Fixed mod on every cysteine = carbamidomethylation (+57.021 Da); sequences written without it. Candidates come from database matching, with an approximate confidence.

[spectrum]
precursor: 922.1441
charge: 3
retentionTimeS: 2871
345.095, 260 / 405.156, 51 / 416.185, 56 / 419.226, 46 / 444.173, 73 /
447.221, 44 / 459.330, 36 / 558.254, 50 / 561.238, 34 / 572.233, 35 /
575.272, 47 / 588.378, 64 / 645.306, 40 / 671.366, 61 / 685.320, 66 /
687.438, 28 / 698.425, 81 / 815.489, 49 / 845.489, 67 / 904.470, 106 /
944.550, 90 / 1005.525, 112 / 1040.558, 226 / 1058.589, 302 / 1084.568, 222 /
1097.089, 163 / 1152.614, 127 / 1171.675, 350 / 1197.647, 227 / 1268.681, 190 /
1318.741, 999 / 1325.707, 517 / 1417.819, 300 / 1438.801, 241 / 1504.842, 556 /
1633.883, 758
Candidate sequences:
#1 NDDVQLADFIESVFLNEQVEAIKK (99%)
Chemical formula: C123H194N30O42
Monoisotopic mass: 2763.3967 Da
Precursor mass error: +5.0 ppm
Cleavages seen: 15 of 23
Observed mass: 2763.410 Da
Stretches of unproven order: D2-V4, A7-I10, A21-K24
Annotated peaks:
  444.173 b4
  459.330 y4
  572.233 b5
  588.378 y5
  685.320 b6
  687.438 y6
  815.489 y7
  944.550 y8
  1040.558 y18(2+)
  1058.589 y9
  1097.089 y19(2+)
  1152.614 y20-NH3(2+)
  1171.675 y10
  1318.741 y11
  1325.707 y23(2+)
  1417.819 y12
  1504.842 y13
  1633.883 y14

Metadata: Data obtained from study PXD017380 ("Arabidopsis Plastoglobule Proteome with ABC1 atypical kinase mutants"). In terms of species, the sample is from Arabidopsis thaliana. Experimental condition: strain: Col-0; time: 2.5 weeks growth; medium: soil, 16 hour photoperiod. Proteins were digested with trypsin. Spectra from Q Exactive.